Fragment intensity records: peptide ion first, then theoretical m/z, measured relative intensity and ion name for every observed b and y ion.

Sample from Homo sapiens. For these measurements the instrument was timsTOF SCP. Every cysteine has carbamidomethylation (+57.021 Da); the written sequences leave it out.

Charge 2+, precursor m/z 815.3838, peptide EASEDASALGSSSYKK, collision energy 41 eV
- (201.087, 59) b2
- (288.119, 529) b3
- (417.162, 548) b4
- (438.271, 346) y3
- (525.303, 411) y4
- (532.189, 418) b5
- (603.226, 999) b6
- (612.335, 633) y5
- (699.367, 536) y6
- (756.389, 875) y7
- (869.473, 561) y8
- (931.400, 327) b10
- (940.510, 581) y9
- (1018.432, 176) b11
- (1027.542, 633) y10
- (1098.579, 490) y11
- (1213.606, 294) y12

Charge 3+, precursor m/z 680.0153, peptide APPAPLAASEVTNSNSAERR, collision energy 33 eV
- (266.154, 252) y4²⁺
- (337.187, 447) b4
- (851.429, 999) y16²⁺
- (886.948, 258) y17²⁺
- (935.474, 967) y18²⁺

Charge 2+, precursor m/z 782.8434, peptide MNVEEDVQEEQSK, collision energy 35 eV
- (234.145, 598) y2
- (246.091, 999) b2
- (345.159, 490) b3
- (362.203, 819) y3
- (474.202, 557) b4
- (491.246, 640) y4
- (603.244, 742) b5
- (620.289, 825) y5
- (718.271, 359) b6
- (748.347, 520) y6
- (817.340, 485) b7
- (847.416, 490) y7
- (945.398, 293) b8
- (962.443, 395) y8
- (1074.441, 257) b9
- (1091.485, 987) y9
- (1203.483, 431) b10
- (1220.528, 544) y10
- (1319.596, 311) y11